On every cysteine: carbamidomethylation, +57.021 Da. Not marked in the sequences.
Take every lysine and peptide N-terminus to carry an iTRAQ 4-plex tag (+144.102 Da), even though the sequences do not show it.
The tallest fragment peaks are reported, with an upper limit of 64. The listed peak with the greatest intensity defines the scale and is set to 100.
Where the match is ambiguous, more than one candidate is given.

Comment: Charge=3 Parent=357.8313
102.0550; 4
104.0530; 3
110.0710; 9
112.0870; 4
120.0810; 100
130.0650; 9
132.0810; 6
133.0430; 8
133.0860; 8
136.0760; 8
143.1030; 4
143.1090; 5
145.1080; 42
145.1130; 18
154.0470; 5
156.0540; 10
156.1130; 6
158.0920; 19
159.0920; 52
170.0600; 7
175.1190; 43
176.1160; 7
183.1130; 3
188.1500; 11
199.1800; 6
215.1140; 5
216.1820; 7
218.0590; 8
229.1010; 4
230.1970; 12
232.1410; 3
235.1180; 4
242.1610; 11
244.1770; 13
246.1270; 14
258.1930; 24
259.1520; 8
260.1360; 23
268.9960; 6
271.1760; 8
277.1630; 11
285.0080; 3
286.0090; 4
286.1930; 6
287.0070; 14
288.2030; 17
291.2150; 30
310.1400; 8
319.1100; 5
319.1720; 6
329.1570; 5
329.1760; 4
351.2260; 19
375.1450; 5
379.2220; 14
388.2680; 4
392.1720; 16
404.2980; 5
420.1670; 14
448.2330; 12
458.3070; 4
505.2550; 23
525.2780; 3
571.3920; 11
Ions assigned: 175.12: y1 +R | 288.20: y2 +L | 448.23: y3 +C | 505.26: y4 +G | 260.14: b1 +D | 420.17: b2 +C | 158.09: y1-NH3 | 271.18: y2-NH3 | 232.14: a1 | 392.17: a2 | 112.09: imm(R-NH3) | 120.08: imm(F) | 133.04: imm(C(cam)) | 145.11: intact tag
Candidate sequences: {"DCFGCLR": "near certain, 99%"}
PTMs: only the fixed ones | Chemical formula: C41[13C]3H70N13[15N]O13S2 | Calculated monoisotopic mass: 1070.4759 Da | Mass error: -3.6 ppm | Explained intensity: 42% | Bonds covered: 6 of 6 | Order not fixed by the main ion series: none

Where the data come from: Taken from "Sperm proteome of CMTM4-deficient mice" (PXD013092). Taxonomy: Mus musculus. Sample details: material: sperm; itraq mix: Cmtm4 knockout and wild type. Protease used: trypsin. Spectra from Q Exactive.